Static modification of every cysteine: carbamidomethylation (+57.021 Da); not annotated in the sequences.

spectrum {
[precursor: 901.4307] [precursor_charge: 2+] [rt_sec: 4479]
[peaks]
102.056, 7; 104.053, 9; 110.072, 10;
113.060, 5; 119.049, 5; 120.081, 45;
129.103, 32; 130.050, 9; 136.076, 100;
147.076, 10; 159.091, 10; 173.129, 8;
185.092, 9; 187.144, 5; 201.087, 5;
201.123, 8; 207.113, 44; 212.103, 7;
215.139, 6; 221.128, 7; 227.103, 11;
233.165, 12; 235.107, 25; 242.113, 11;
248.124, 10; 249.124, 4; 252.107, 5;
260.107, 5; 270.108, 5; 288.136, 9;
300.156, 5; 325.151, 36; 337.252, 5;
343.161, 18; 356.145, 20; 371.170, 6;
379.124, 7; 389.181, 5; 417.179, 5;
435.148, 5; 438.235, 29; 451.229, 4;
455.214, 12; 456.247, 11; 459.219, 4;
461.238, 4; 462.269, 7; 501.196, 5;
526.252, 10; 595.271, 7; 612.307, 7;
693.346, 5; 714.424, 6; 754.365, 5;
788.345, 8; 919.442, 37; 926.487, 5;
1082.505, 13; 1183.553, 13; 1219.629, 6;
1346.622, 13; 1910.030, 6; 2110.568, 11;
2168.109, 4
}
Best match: (ac)-AAGTLYTYPENWRAF (prob. 0.99)
Elemental formula: C85H116N20O24
Theoretical neutral mass: 1800.8471 Da
Explained intensity: 49%
Cleavages seen: 8 of 14
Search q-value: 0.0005
Organism: Mus musculus
Neutral mass: 1800.847 Da
Identified fragments: immonium E = 102.056; immonium F = 120.081; immonium Y = 136.076; immonium W = 159.091; b2 = 185.092; int. TL-CO = 187.144; int. TL = 215.139; int. PE = 227.103; b3 = 242.113; b4-H2O = 325.151; b4 = 343.161; b5-H2O = 438.235; b5 = 456.247; y5 = 693.346; int. PENWRA = 754.365; y7 = 919.442; y8 = 1082.505; y9 = 1183.553; y10 = 1346.622

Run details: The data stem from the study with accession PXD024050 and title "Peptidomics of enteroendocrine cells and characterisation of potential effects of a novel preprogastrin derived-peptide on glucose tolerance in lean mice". Species: Mus musculus. There was no protease digestion in this experiment. For these measurements the instrument was Q Exactive.